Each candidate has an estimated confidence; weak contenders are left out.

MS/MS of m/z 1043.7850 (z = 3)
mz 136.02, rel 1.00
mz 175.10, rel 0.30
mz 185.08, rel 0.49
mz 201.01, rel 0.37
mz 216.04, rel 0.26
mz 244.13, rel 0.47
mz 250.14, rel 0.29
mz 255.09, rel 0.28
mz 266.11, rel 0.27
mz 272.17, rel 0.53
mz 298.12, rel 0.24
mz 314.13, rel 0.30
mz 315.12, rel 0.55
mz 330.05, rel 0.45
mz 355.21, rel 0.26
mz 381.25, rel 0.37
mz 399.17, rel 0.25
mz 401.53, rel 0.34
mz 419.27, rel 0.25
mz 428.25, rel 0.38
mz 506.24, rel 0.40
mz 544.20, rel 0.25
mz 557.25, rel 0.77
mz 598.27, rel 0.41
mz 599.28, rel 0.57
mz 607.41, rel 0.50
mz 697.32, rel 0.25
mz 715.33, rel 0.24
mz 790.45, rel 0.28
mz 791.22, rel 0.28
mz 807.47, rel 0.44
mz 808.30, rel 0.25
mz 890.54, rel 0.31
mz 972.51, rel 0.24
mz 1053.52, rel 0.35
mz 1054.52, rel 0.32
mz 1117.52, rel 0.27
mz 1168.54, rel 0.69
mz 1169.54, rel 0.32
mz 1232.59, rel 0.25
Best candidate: (ac)-AAENEASQESALGAYS(ph)PVDYM(ox)SITSFPR (fair); alternatively (ac)-AAENEASQES(ph)ALGAYSPVDYM(ox)SITSFPR (speculative); alternatively (ac)-AAENEASQESALGAY(ph)SPVDYM(ox)SITSFPR (speculative); alternatively (ac)-AAENEAS(ph)QESALGAYSPVDYM(ox)SITSFPR (speculative)
Localization is not certain.
Source protein: Glutathione hydrolase 7 (Ggt7, Q99JP7); Protein positions: 2-29; Neutral mass: 3128.333 Da
Peak identities, taking the likeliest candidate: y1 = 175.10; y2 = 272.17; y3 = 419.27; y4 = 506.24; y5 = 607.41; y7 = 807.47; y9 = 1117.52; y10 = 1232.59; b2 = 185.08; b3 = 314.13; b4 = 428.25; b5 = 557.25; b7 = 715.33; b9 = 972.51; y2-NH3 = 255.09; y7-NH3 = 790.45; b7-H2O = 697.32; immonium Y = 136.02; y7 13C = 808.30

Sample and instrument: The biological material was derived from Mus musculus. Spectra were acquired on Orbitrap Fusion Lumos. The fragment scans are low resolution (about ±0.5 m/z).